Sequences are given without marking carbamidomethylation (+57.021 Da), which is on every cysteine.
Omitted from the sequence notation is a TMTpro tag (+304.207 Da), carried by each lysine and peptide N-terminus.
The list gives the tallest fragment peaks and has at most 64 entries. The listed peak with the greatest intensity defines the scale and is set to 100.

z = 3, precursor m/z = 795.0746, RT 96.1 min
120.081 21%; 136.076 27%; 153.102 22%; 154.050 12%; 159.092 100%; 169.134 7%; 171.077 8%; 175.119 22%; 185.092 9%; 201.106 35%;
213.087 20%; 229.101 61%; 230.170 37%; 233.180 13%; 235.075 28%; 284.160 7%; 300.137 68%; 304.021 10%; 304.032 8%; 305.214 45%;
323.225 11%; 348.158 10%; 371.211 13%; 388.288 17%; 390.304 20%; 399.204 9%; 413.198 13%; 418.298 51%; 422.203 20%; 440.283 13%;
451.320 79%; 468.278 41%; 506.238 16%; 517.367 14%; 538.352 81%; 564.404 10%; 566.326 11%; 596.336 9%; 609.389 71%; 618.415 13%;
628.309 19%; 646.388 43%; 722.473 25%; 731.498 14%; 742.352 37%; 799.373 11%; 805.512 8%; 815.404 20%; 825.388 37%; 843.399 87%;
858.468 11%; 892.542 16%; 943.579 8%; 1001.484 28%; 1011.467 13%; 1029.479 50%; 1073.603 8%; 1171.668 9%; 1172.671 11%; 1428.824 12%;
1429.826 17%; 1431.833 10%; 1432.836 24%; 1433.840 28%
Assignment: YCNTWPMAVSM[Oxidation]LASK
Chance of being right: 70%
Not ruled out: YCNTWPM[Oxidation]AVSMLASK (prob. 30%)
From protein: Sorbitol dehydrogenase (Sord, P27867); Taxon: Rattus norvegicus
Peak annotations, taking the likeliest candidate:
120.081 21% "?"; 136.076 27% "immonium Y"; 153.102 22% "?"; 154.050 12% "?"; 159.092 100% "immonium W"; 169.134 7% "?"; 171.077 8% "?"; 175.119 22% "?"; 185.092 9% "?"; 201.106 35% "int(PM-CO)";
213.087 20% "?"; 229.101 61% "int(PM)"; 230.170 37% "?"; 233.180 13% "?"; 235.075 28% "int(SM[Oxidation])"; 284.160 7% "?"; 300.137 68% "int(PMA)"; 304.021 10% "?"; 304.032 8% "?"; 305.214 45% "tag ion";
323.225 11% "?"; 348.158 10% "int(SM[Oxidation]L)"; 371.211 13% "?"; 388.288 17% "?"; 390.304 20% "?"; 399.204 9% "int(PMAV)"; 413.198 13% "?"; 418.298 51% "?"; 422.203 20% "?"; 440.283 13% "a1";
451.320 79% "y1"; 468.278 41% "b1"; 506.238 16% "?"; 517.367 14% "?"; 538.352 81% "y2"; 564.404 10% "?"; 566.326 11% "?"; 596.336 9% "?"; 609.389 71% "y3"; 618.415 13% "?";
628.309 19% "b2"; 646.388 43% "?"; 722.473 25% "y4"; 731.498 14% "?"; 742.352 37% "b3"; 799.373 11% "?"; 805.512 8% "y5-CH4SO"; 815.404 20% "a4"; 825.388 37% "b4-H2O"; 843.399 87% "b4";
858.468 11% "?"; 892.542 16% "y6-CH4SO"; 943.579 8% "?"; 1001.484 28% "a5"; 1011.467 13% "b5-H2O"; 1029.479 50% "b5"; 1073.603 8% "?"; 1171.668 9% "?"; 1172.671 11% "?"; 1428.824 12% "?";
1429.826 17% "?"; 1431.833 10% "?"; 1432.836 24% "?"; 1433.840 28% "?"
Apparently also in the isolation window: LVTLPDITSVAR [z=2] - y1 = 175.119, b2 = 517.367, b3 = 618.415, y6 = 646.388, b4 = 731.498, y8 = 858.468, b6 = 943.579, y11 = 1171.668

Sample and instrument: The sample was obtained from Rattus norvegicus. Recorded for this sample: strain: Wistar (RjHan:WI), male; material: liver; fraction: 1. The protein sample was treated with trypsin for digestion. The measurements used Q Exactive HF as the mass spectrometer and HCD for fragmentation.